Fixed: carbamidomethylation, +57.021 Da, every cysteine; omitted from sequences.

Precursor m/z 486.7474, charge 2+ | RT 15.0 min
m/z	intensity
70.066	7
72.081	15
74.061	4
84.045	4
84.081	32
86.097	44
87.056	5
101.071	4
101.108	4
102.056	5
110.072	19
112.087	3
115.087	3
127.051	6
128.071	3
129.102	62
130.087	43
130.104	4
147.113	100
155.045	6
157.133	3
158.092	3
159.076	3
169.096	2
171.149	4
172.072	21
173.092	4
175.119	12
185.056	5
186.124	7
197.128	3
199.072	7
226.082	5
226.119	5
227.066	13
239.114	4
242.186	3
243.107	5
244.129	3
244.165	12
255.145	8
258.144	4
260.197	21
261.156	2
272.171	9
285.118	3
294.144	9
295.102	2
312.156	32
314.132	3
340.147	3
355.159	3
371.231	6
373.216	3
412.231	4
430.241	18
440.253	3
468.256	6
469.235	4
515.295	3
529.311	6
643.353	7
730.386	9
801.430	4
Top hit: GNASNVGTPR
How sure: almost certain, 99%
Mods: none
Elemental formula: C38H65N15O15
Share of listed intensity explained: 24%
Cleavages seen: 8 of 9
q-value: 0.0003
From protein: Chromatin target of PRMT1 protein C-terminal domain-containing protein (aly-2, O62183)
Protein's organism: Caenorhabditis elegans
Observed mass: 971.480 Da
Fragment matches: 175.119 -> y1 +R, 272.171 -> y2 +P, 373.216 -> y3 +T, 430.241 -> y4 +G, 529.311 -> y5 +V, 643.353 -> y6 +N, 730.386 -> y7 +S, 801.430 -> y8 +A, 172.072 -> b2 +GN, 243.107 -> b3 +A, 158.092 -> y1-NH3, 255.145 -> y2-NH3, 412.231 -> y4-H2O, 155.045 -> b2-NH3, 226.082 -> b3-NH3, 258.144 -> internal VGT, 70.066 -> imm(P), 72.081 -> imm(V), 74.061 -> imm(T), 87.056 -> imm(N), 112.087 -> imm(R-NH3)

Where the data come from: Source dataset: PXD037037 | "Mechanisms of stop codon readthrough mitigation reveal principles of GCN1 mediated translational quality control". The study's record names Caenorhabditis elegans and Homo sapiens. For digestion, trypsin was used. Mass spectrometer Q Exactive HF, fragmentation HCD.